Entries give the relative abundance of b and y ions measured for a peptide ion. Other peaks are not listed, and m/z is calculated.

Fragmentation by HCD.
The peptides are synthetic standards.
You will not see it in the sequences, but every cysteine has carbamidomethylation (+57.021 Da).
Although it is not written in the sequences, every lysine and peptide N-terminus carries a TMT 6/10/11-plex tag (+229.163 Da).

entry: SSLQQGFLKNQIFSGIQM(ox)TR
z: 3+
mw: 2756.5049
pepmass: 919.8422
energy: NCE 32
peakList:
  175.119: 0.50  # y(1)
  317.202: 0.50  # b(1)
  404.234: 0.25  # b(2)
  517.318: 0.50  # b(3)
  645.377: 0.50  # b(4)
  724.437: 1.00  # b(9)²⁺
  773.435: 0.25  # b(5)
  781.459: 0.50  # b(10)²⁺
  830.457: 0.25  # b(6)
  845.488: 1.00  # b(11)²⁺
  902.030: 1.00  # b(12)²⁺
  955.467: 0.50  # y(8)
  975.564: 0.25  # b(13)²⁺
  1090.609: 0.25  # b(8)
  1104.133: 0.25  # b(16)²⁺

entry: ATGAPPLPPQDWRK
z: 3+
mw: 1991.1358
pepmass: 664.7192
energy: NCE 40
peakList:
  301.207: 0.13  # b(1)
  359.732: 0.33  # y(3)²⁺
  376.276: 0.26  # y(1)
  402.255: 0.09  # b(2)
  459.276: 0.23  # b(3)
  529.801: 0.07  # y(6)²⁺
  530.314: 1.00  # b(4)
  578.327: 0.28  # y(7)²⁺
  627.366: 0.10  # b(5)
  634.869: 0.02  # y(8)²⁺
  683.396: 0.05  # y(9)²⁺
  718.456: 0.22  # y(3)
  724.419: 0.02  # b(6)
  731.922: 0.13  # y(10)²⁺
  767.441: 0.02  # y(11)²⁺
  833.483: 0.02  # y(4)
  837.503: 0.10  # b(7)
  846.475: 0.01  # y(13)²⁺
  961.542: 0.02  # y(5)
  1058.594: 0.12  # y(6)
  1155.647: 0.27  # y(7)
  1268.731: 0.03  # y(8)
  1274.694: 0.01  # b(11)
  1365.784: 0.07  # y(9)
  1462.837: 0.06  # y(10)

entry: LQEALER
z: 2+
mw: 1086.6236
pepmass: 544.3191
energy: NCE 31
peakList:
  175.119: 1.00  # y(1)
  304.162: 0.03  # y(2)
  343.254: 0.21  # b(1)
  417.246: 0.02  # y(3)
  471.313: 0.13  # b(2)
  488.283: 0.33  # y(4)
  600.355: 0.46  # b(3)
  617.325: 0.07  # y(5)
  671.393: 0.56  # b(4)
  745.384: 0.26  # y(6)
  784.477: 0.49  # b(5)
  913.519: 0.75  # b(6)

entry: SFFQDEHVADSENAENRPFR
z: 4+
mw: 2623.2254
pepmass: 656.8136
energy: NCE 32
peakList:
  175.119: 0.06  # y(1)
  317.202: 0.01  # b(1)
  345.196: 0.17  # y(5)²⁺
  419.240: 0.06  # y(3)
  464.271: 0.08  # b(2)
  502.257: 0.09  # y(8)²⁺
  547.929: 0.22  # y(14)³⁺
  560.767: 0.46  # b(7)²⁺
  566.778: 0.01  # y(9)²⁺
  590.943: 0.13  # y(15)³⁺
  610.301: 0.43  # b(8)²⁺
  611.339: 0.13  # b(3)
  645.819: 0.06  # b(9)²⁺
  667.808: 0.16  # y(11)²⁺
  689.384: 0.01  # y(5)
  703.326: 1.00  # y(12)²⁺
  720.995: 0.01  # y(18)³⁺
  739.398: 0.07  # b(4)
  746.849: 0.02  # b(11)²⁺
  752.861: 0.56  # y(13)²⁺
  770.017: 0.01  # y(19)³⁺
  811.370: 0.04  # b(12)²⁺
  817.379: 0.03  # b(19)³⁺
  821.390: 0.11  # y(14)²⁺
  854.425: 0.29  # b(5)
  868.392: 0.02  # b(13)²⁺
  885.911: 0.01  # y(15)²⁺
  943.425: 0.03  # y(16)²⁺
  968.432: 0.01  # b(15)²⁺
  983.467: 0.22  # b(6)

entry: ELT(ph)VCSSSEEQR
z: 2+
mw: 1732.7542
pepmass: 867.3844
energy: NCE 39
peakList:
  175.119: 0.65  # y(1)
  303.178: 0.62  # y(2)
  359.213: 1.00  # b(1)
  432.220: 0.25  # y(3)
  472.297: 0.35  # b(2)
  648.295: 0.09  # y(5)
  735.327: 0.09  # y(6)
  822.359: 0.14  # y(7)
  982.389: 0.26  # y(8)
  1081.458: 0.24  # y(9)

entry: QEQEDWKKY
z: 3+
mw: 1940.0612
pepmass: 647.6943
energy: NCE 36
peakList:
  358.229: 0.21  # b(1)
  448.802: 0.04  # y(3)²⁺
  487.271: 0.19  # b(2)
  539.339: 0.17  # y(2)
  541.842: 1.00  # y(4)²⁺
  599.355: 0.10  # y(5)²⁺
  615.330: 0.14  # b(3)
  663.877: 0.06  # y(6)²⁺
  701.872: 0.13  # b(7)²⁺
  727.906: 0.16  # y(7)²⁺
  744.373: 0.13  # b(4)
  792.427: 0.20  # y(8)²⁺
  859.399: 0.89  # b(5)
  896.597: 0.06  # y(3)
  1045.479: 0.08  # b(6)
  1082.676: 0.06  # y(4)
  1197.703: 0.04  # y(5)

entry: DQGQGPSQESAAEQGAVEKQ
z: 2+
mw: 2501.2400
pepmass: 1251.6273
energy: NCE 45
peakList:
  147.076: 0.02  # y(1)
  345.197: 1.00  # b(1)
  473.256: 0.41  # b(2)
  504.334: 0.36  # y(2)
  530.277: 0.37  # b(3)
  630.343: 0.36  # y(10)²⁺
  633.377: 0.26  # y(3)
  658.336: 0.57  # b(4)
  715.357: 0.32  # b(5)
  732.445: 0.14  # y(4)
  803.482: 0.05  # y(5)
  812.410: 0.03  # b(6)
  860.504: 0.14  # y(6)
  899.442: 0.12  # b(7)
  988.562: 0.04  # y(7)
  1027.501: 0.09  # b(8)
  1117.605: 0.04  # y(8)
  1156.543: 0.09  # b(9)
  1188.642: 0.03  # y(9)
  1243.575: 0.08  # b(10)

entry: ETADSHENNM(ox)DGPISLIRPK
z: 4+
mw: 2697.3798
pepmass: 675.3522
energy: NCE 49
peakList:
  359.213: 0.26  # b(1)
  376.276: 0.18  # y(1)
  428.303: 0.05  # y(5)²⁺
  435.711: 0.05  # b(6)²⁺
  460.260: 0.17  # b(2)
  471.819: 0.02  # y(6)²⁺
  473.328: 0.46  # y(2)
  500.233: 0.03  # b(7)²⁺
  531.298: 0.14  # b(3)
  557.254: 0.02  # b(8)²⁺
  576.887: 0.05  # y(8)²⁺
  605.398: 0.12  # y(9)²⁺
  629.430: 0.02  # y(3)
  646.325: 1.00  # b(4)
  662.911: 0.02  # y(10)²⁺
  733.357: 0.45  # b(5)
  742.514: 0.02  # y(4)
  855.598: 0.02  # y(5)
  870.415: 0.03  # b(6)
  942.630: 0.07  # y(6)
  1152.767: 0.03  # y(8)
  1209.788: 0.05  # y(9)

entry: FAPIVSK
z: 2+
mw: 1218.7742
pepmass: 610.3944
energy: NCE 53
peakList:
  376.276: 0.19  # y(1)
  377.239: 1.00  # b(1)
  448.276: 0.44  # b(2)
  463.308: 0.33  # y(2)
  545.328: 0.09  # b(3)
  562.376: 0.17  # y(3)
  658.413: 0.06  # b(4)
  675.460: 0.04  # y(4)
  772.513: 0.05  # y(5)

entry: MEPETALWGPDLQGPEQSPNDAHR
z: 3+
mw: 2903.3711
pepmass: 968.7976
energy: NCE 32
peakList:
  175.119: 0.21  # y(1)
  312.178: 0.09  # y(2)
  361.211: 0.05  # b(1)
  383.215: 0.26  # y(3)
  490.253: 0.31  # b(2)
  575.765: 0.12  # y(10)²⁺
  604.276: 0.18  # y(11)²⁺
  668.305: 0.09  # y(12)²⁺
  709.338: 0.40  # y(6)
  716.349: 0.10  # b(4)
  724.847: 0.08  # y(13)²⁺
  796.370: 0.35  # y(7)
  817.396: 0.16  # b(5)
  830.887: 0.12  # y(15)²⁺
  859.398: 0.13  # y(16)²⁺
  888.433: 0.71  # b(6)
  924.428: 0.17  # y(8)
  1001.518: 1.00  # b(7)
  1150.524: 0.24  # y(10)
  1187.597: 0.31  # b(8)
  1207.545: 0.52  # y(11)
  1244.618: 0.20  # b(9)
  1335.604: 0.08  # y(12)

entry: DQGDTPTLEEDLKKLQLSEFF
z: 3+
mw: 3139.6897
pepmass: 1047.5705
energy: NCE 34
peakList:
  166.086: 0.04  # y(1)
  313.155: 0.07  # y(2)
  345.197: 0.44  # b(1)
  473.256: 0.17  # b(2)
  530.277: 0.04  # b(3)
  645.304: 1.00  # b(4)
  746.352: 0.35  # b(5)
  799.490: 0.07  # y(9)²⁺
  856.032: 0.46  # y(10)²⁺
  913.545: 0.10  # y(11)²⁺
  944.452: 0.08  # b(7)
  950.999: 0.14  # b(13)²⁺
  978.066: 0.06  # y(12)²⁺
  1042.588: 0.12  # y(13)²⁺
  1186.170: 0.06  # b(15)²⁺
  1198.180: 0.11  # y(16)²⁺
  1240.714: 0.06  # y(8)
  1248.704: 0.13  # y(17)²⁺
  1250.199: 0.05  # b(16)²⁺
  1315.621: 0.04  # b(10)
  1334.728: 0.05  # y(19)²⁺
  1430.648: 0.18  # b(11)

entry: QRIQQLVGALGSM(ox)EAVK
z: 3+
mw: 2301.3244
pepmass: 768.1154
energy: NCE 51
peakList:
  257.669: 0.31  # b(2)²⁺
  314.211: 0.05  # b(3)²⁺
  358.229: 0.53  # b(1)
  376.276: 1.00  # y(1)
  378.240: 0.33  # b(4)²⁺
  442.269: 0.55  # b(5)²⁺
  475.344: 0.29  # y(2)
  498.811: 0.32  # b(6)²⁺
  514.330: 0.19  # b(2)
  546.381: 0.23  # y(3)
  548.345: 0.12  # b(7)²⁺
  576.856: 0.21  # b(8)²⁺
  612.375: 0.07  # b(9)²⁺
  627.414: 0.21  # b(3)
  675.424: 0.08  # y(4)
  697.427: 0.07  # b(11)²⁺
  755.473: 0.43  # b(4)
  883.531: 0.21  # b(5)
  996.615: 0.09  # b(6)
  1152.705: 0.05  # b(8)

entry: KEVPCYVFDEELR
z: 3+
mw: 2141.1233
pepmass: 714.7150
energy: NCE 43
peakList:
  175.119: 0.33  # y(1)
  288.203: 0.37  # y(2)
  294.218: 0.13  # b(1)²⁺
  358.739: 1.00  # b(2)²⁺
  408.273: 0.24  # b(3)²⁺
  417.246: 0.09  # y(3)
  456.800: 0.06  # b(4)²⁺
  536.815: 0.24  # b(5)²⁺
  546.288: 0.27  # y(4)
  587.428: 0.08  # b(1)
  618.347: 0.09  # b(6)²⁺
  661.315: 0.05  # y(5)
  667.881: 0.04  # b(7)²⁺
  716.471: 0.13  # b(2)
  798.928: 0.02  # b(9)²⁺
  808.384: 0.08  # y(6)
  815.539: 0.05  # b(3)
  907.452: 0.05  # y(7)
  1070.515: 0.04  # y(8)
  1072.623: 0.01  # b(5)
  1230.546: 0.03  # y(9)
  1327.599: 0.08  # y(10)

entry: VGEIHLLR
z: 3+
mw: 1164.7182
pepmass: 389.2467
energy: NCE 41
peakList:
  175.119: 0.74  # y(1)
  269.677: 0.22  # y(4)²⁺
  288.203: 0.29  # y(2)
  329.239: 0.29  # b(1)
  386.260: 0.62  # b(2)
  401.287: 0.59  # y(3)
  515.303: 1.00  # b(3)
  538.346: 0.20  # y(4)
  628.387: 0.10  # b(4)
  651.430: 0.03  # y(5)
  837.494: 0.06  # y(7)